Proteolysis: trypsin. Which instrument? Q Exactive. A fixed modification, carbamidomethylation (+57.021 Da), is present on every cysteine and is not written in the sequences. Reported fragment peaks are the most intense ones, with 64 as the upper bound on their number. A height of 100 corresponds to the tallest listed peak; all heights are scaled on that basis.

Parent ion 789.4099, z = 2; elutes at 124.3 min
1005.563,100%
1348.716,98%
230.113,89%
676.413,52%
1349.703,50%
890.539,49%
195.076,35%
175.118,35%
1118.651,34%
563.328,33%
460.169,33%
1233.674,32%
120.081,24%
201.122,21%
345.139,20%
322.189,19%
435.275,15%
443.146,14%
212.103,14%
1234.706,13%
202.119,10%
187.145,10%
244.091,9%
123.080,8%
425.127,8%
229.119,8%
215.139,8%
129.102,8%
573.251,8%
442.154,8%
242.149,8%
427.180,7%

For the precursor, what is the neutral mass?
A neutral mass of 1576.805 Da follows from (m/z − 1.00728) × 2.

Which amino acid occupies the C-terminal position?
Arginine, written R.

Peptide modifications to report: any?
None to report.

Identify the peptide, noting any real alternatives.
{"TQDDIDTILQLFR": "99%"}

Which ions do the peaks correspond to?
175.12: y1, 322.19: y2, 435.28: y3, 563.33: y4, 676.41: y5, 890.54: y7, 1005.56: y8, 1118.65: y9, 1233.67: y10, 1348.72: y11, 230.11: b2, 345.14: b3, 460.17: b4, 573.25: b5, 212.10: b2-H2O, 442.15: b4-H2O, 443.15: b4-NH3, 202.12: a2, 187.15: TI-CO internal, 201.12: DI-CO internal, 215.14: TI internal, 229.12: DI internal, 242.15: LQ internal, 244.09: QD internal, 120.08: immonium F

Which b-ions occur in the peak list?
b2, b3, b4 and b5.

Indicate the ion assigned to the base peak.
Peak at m/z 1005.563, assigned y8: the last 8 residues (DTILQLFR), charge 1+.